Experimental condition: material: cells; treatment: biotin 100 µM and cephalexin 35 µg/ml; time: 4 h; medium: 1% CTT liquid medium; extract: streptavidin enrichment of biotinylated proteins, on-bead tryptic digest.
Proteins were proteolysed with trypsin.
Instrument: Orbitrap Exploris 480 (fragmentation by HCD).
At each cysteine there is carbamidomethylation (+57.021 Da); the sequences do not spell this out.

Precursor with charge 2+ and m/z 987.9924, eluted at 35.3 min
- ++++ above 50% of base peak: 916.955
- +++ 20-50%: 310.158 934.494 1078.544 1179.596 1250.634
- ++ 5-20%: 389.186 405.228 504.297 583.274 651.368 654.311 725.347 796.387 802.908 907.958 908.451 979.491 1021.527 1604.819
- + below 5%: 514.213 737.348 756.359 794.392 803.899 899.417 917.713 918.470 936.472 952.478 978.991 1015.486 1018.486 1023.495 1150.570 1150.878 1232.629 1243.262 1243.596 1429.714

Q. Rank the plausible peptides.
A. AAPMK[+226.0776]ATGSPWFVMVR
P(correct): 0.90
Lower-ranked matches: -

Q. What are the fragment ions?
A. 405.228 (y_3); 504.297 (y_4); 583.274 (int. PMK[+226.0776]); 651.368 (y_5); 654.311 (int. APMK[+226.0776]); 725.347 (b_5); 794.392 (y_12-17^2+); 796.387 (b_6); 802.908 (y_12^2+); 907.958 (y_14-18^2+); 908.451 (y_14-17^2+); 916.955 (y_14^2+); 934.494 (y_7); 952.478 (y_15^2+); 978.991 (precursor-18^2+); 979.491 (precursor-17^2+); 1021.527 (y_8); 1078.544 (y_9); 1179.596 (y_10); 1232.629 (y_11-18); 1250.634 (y_11); 1604.819 (y_12)

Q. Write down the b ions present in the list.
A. b5 and b6.